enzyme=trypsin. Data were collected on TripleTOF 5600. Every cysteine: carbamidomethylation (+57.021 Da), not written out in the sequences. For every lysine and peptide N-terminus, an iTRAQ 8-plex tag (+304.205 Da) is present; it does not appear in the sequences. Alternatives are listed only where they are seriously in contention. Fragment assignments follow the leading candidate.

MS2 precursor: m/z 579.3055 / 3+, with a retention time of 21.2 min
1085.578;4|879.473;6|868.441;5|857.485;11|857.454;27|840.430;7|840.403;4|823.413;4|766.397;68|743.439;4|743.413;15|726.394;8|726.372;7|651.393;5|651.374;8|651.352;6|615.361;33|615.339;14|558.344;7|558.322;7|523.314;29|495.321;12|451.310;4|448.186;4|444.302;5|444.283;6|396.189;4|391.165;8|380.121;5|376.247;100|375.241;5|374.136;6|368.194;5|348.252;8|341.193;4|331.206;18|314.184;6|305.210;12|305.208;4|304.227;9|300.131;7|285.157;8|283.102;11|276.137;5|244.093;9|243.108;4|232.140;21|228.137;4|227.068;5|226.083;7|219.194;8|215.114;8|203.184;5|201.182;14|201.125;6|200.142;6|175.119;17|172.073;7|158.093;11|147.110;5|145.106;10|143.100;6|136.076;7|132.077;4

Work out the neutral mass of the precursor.
It is 1734.895 Da, since (m/z − 1.00728) × 3 gives that value.

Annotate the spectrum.
158.093 y(1)-17, 172.073 internal GN, 175.119 y(1), 215.114 y(2)-17, 232.140 y(2), 243.108 internal NQ, 244.093 internal QD, 285.157 internal GNI, 300.131 internal NQG, 305.210 whole tag, 314.184 y(3)-17, 331.206 y(3), 348.252 a(1), 376.247 b(1), 495.321 a(2), 523.314 b(2), 558.344 y(5), 615.361 y(6), 651.374 b(3), 726.394 y(7)-17, 743.413 y(7), 766.397 b(4), 840.430 y(8)-17, 857.454 y(8), 879.473 b(5), 1085.578 y(10)

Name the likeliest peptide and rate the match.
AFQDLNQGNIVGR [99%]

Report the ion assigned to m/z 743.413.
m/z: 743.413 | Ion: y(7) | Description: the last 7 residues (QGNIVGR), charge 1+

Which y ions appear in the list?
y1, y2, y3, y5, y6, y7, y8 and y10.